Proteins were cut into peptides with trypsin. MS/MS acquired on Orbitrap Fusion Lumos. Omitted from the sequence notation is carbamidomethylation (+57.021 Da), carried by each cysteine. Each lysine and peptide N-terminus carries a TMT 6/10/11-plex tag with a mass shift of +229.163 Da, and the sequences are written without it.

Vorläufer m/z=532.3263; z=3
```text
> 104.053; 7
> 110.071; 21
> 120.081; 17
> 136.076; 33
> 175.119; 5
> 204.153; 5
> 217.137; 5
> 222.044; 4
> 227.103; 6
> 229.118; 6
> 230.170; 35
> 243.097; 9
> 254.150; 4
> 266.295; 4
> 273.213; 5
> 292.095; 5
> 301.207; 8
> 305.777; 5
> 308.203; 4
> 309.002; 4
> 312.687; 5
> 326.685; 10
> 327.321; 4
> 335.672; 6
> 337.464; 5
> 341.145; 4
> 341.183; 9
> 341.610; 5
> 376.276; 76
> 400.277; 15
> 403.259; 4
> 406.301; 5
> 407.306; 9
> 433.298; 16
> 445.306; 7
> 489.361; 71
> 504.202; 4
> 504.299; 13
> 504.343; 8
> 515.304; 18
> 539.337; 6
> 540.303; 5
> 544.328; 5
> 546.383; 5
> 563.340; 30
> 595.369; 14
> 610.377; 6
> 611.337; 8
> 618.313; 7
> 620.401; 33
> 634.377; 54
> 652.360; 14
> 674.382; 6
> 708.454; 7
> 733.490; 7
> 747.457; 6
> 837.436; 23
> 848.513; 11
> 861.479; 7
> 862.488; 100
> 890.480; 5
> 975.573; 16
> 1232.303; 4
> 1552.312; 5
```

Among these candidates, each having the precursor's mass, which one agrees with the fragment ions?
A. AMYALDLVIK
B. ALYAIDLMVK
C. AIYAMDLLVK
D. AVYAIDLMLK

D, i.e. AVYAIDLMLK.

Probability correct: 0.99
Peak annotations:
mz,ion
104.053,M immonium
136.076,Y immonium
229.118,internal ID
230.170,intact tag
273.213,a1
301.207,b1
376.276,y1
400.277,b2
489.361,y2
563.340,b3
620.401,y3
634.377,b4
733.490,y4
747.457,b5
848.513,y5
862.488,b6
975.573,b7